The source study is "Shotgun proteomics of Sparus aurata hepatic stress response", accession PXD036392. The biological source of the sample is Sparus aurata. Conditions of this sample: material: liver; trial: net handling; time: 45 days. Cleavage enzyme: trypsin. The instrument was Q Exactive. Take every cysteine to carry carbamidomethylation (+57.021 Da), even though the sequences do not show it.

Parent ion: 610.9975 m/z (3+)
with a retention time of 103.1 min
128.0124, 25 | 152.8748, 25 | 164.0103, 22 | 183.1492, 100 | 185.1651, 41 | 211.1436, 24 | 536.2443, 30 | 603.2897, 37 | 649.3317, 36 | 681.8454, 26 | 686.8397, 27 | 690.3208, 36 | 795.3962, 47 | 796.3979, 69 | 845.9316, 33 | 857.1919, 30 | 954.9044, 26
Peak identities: y5 at 603.29; y6 at 690.32
Proposed sequence: YLQQTALPLLSPAQCK - toss-up
Observed mass: 1829.971 Da